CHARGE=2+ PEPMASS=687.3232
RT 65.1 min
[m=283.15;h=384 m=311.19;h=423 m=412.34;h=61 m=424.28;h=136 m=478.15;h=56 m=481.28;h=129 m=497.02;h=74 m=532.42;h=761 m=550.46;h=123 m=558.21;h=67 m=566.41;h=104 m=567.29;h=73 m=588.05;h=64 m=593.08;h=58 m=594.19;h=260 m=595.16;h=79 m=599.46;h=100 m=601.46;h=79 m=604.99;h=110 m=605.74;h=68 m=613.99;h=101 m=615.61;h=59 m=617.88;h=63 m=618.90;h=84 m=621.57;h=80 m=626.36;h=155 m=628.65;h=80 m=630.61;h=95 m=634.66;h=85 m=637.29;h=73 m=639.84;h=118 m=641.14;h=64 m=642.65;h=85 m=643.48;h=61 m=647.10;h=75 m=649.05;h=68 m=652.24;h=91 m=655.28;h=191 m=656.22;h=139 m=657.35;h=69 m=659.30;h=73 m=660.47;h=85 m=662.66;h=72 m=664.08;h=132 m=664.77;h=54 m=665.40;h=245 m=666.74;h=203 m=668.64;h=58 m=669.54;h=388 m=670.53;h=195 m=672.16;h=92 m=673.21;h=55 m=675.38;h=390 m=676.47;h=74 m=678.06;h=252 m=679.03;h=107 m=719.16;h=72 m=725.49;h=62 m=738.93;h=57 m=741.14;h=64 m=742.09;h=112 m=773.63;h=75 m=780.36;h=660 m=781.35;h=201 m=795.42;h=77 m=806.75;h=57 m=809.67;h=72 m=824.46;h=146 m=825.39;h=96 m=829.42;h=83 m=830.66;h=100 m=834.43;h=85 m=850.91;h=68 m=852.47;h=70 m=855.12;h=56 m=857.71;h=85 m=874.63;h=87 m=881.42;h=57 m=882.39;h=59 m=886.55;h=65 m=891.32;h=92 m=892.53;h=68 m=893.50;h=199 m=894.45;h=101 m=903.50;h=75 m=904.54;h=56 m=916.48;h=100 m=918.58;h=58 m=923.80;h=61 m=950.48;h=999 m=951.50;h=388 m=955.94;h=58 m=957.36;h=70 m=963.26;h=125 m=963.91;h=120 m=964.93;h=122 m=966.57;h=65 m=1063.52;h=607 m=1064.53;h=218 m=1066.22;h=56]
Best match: FYIGLDDDLM[+15.9949]R (confidence 99%)
Modifications: oxidation on M10; Calculated monoisotopic mass: 1372.6333 Da; Precursor error: -1.1 ppm; Bond coverage: 7 of 10; Protein: Protein translocase subunit SecA 1 (secA1, Q18CN0); Residues the ladder does not order: D8-R11
Fragment annotation:
950.48	y8
532.42	y9++
780.36	y6
1063.52	y9
311.19	b2
951.50	y8 13C
283.15	a2
665.40	y5
1064.53	y9 13C
781.35	y6 13C
893.50	y7
824.46	b7
424.28	b3
481.28	b4
550.46	y4
566.41	a5
613.99	y10++
894.45	y7 13C
825.39	b7 13C

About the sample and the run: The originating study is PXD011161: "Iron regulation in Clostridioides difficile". The material is from Clostridioides difficile 050-P50-2011. Sample conditions: material: cells (cytoplasmic proteome); genotype: wild type; treatment: low iron; dose: 0.2 µM iron; time: exponential growth phase; medium: Clostridium difficile minimal medium (CDMM). The enzyme used for digestion was trypsin. The mass spectrometer used was LTQ Orbitrap Elite, with CID as the fragmentation method. MS2 resolution: low (0.5 m/z tolerance).